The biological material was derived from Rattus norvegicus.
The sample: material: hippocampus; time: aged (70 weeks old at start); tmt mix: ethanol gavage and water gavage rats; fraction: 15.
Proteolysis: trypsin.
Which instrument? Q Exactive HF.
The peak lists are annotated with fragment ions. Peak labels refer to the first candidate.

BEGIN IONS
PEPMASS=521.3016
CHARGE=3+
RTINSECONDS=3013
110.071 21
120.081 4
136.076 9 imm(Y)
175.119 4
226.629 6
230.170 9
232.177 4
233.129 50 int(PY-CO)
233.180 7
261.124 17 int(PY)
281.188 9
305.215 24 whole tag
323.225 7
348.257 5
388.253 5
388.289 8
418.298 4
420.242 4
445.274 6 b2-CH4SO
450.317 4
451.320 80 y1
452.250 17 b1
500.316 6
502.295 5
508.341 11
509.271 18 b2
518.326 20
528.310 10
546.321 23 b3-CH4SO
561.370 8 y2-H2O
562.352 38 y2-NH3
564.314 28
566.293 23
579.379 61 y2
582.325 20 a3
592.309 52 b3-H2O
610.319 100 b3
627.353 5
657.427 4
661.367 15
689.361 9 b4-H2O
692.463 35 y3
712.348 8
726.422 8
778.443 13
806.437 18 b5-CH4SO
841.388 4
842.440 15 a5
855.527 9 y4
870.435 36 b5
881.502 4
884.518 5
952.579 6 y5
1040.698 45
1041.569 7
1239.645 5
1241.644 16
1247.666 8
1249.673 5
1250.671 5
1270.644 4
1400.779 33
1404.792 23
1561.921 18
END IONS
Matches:
1. (tmtpro)-M(ox)GTPYLQK(tmtpro) (0.99)
Molecular formula: C58[13C]14H118N12[15N]4O19S
Calculated mass: 1560.8831 Da
Error: -0.1 ppm
Share of listed intensity explained: 60%
Protein's organism: Rattus norvegicus
Neutral mass: 1560.883 Da
Residues the ladder does not order: none